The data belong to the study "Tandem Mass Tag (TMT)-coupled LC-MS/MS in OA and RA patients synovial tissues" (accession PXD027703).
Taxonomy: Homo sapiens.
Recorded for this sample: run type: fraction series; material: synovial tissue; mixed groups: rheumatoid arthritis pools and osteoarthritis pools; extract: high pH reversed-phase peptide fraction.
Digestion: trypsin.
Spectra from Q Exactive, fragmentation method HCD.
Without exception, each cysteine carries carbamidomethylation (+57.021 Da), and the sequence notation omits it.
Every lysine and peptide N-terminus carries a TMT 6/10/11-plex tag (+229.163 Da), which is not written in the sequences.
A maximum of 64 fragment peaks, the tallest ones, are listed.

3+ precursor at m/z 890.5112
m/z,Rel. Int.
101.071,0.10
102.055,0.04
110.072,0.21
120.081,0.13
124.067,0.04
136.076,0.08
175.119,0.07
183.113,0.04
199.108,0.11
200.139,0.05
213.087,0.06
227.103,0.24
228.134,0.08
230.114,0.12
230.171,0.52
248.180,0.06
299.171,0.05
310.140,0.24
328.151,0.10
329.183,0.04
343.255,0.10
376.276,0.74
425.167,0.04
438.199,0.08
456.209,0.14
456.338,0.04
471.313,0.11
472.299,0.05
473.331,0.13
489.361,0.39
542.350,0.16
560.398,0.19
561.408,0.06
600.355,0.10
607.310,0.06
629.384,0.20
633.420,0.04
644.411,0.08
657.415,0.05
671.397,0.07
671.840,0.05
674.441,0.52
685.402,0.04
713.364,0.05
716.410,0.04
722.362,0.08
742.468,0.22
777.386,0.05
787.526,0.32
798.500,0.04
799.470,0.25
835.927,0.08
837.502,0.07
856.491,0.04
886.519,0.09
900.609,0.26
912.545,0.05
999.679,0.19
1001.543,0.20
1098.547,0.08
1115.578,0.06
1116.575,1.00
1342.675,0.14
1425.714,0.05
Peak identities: [(376.276, "y1"), (489.361, "y2"), (560.398, "y3"), (674.441, "y4"), (787.526, "y5"), (900.609, "y6"), (999.679, "y7"), (343.255, "b1"), (471.313, "b3"), (542.350, "b4"), (629.384, "b5"), (742.468, "b6"), (886.519, "b8"), (1001.543, "b9"), (1116.575, "b10"), (1342.675, "b12"), (657.415, "y4-17"), (1425.714, "b13-18"), (199.108, "internal PE-28"), (200.139, "internal QV-28"), (213.087, "internal DP"), (227.103, "internal PE"), (228.134, "internal QV"), (230.114, "internal TQ"), (299.171, "internal INA"), (310.140, "internal PET-18"), (328.151, "internal PET"), (329.183, "internal TQV"), (456.209, "internal PETQ"), (101.071, "immonium Q"), (102.055, "immonium E"), (230.171, "tag ion")]
Putative IDs:
1. LGAASLGSDDPETQVVLINAIK, probability 99%
PTMs: only the fixed ones | Elemental formula: C112[13C]8H203N27[15N]2O38 | Error: +2.4 ppm | Intensity explained: 74% | Backbone bonds with an ion: 16 of 21 | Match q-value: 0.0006 | Protein's organism: Homo sapiens | Order taken from the database: G2-A3, G7-S8, P11-E12, T13-V15